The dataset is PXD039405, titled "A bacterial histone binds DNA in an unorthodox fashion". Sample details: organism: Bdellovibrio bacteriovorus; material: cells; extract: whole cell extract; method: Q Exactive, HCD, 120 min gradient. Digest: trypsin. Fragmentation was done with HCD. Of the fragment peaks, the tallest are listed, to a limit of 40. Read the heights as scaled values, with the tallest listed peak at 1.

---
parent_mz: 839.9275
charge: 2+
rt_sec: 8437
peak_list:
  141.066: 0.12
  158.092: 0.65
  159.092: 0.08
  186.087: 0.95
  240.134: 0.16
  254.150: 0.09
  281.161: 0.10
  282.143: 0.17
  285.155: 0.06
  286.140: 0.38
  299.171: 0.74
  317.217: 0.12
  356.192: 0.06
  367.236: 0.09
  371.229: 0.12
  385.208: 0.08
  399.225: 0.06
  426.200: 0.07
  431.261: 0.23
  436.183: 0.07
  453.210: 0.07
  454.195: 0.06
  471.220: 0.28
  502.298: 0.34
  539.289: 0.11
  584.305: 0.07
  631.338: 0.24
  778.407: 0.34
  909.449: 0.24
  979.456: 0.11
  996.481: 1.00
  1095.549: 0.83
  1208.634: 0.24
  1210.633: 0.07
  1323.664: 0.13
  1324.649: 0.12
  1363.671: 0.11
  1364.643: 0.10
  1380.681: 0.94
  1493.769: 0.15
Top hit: NAIGDIVSMFEANGLK 0.99
PTMs: none | Molecular formula: C73H119N19O24S | Theoretical neutral mass: 1677.8396 Da | Mass error: +0.5 ppm | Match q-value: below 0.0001 | Protein: Nucleoside diphosphate kinase (ndk, Q6MGU4) | Organism: Bdellovibrio bacteriovorus | Measured neutral mass: 1677.840 Da
Assignments: y3 = 317.22, y4 = 431.26, y5 = 502.30, y6 = 631.34, y7 = 778.41, y8 = 909.45, y9 = 996.48, y10 = 1095.55, y11 = 1208.63, y12 = 1323.66, y13 = 1380.68, y14 = 1493.77, b2 = 186.09, b3 = 299.17, b4 = 356.19, b5 = 471.22, b6 = 584.31, y9-NH3 = 979.46, b3-H2O = 281.16, b3-NH3 = 282.14, b5-H2O = 453.21, b5-NH3 = 454.20, a2 = 158.09, NGL internal = 285.16, IGD internal = 286.14, GDIV internal = 385.21, IGDI internal = 399.23